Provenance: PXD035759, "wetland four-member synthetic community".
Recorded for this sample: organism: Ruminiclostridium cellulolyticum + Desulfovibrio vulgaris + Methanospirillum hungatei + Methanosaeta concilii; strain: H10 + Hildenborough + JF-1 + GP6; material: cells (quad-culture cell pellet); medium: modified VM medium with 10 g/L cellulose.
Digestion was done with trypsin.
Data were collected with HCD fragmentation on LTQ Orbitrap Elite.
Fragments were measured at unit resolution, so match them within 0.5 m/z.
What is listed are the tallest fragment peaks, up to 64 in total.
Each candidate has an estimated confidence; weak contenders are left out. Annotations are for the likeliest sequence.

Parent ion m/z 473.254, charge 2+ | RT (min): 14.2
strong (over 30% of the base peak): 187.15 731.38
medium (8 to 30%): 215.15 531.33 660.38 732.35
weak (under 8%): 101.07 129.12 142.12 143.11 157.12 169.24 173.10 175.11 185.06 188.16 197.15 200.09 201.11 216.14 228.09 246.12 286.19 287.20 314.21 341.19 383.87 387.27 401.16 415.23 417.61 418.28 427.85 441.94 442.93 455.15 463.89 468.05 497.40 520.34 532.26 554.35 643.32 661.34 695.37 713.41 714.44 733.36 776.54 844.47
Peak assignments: 175.11 y1 | 187.15 a2 | 215.15 b2 | 418.28 y3 | 531.33 y4 | 532.26 y4 isotope | 660.38 y5 | 661.34 y5 isotope | 731.38 y6 | 732.35 y6 isotope
Rank 1: TIAEINER - 0.99
Modifications: none
Monoisotopic mass: 944.4927 Da
Matched intensity: 78%
Backbone bonds with an ion: 5 of 7
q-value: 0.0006
Organism: Nitratidesulfovibrio vulgaris
Order not fixed by the main ion series: T1-I2, N6-E7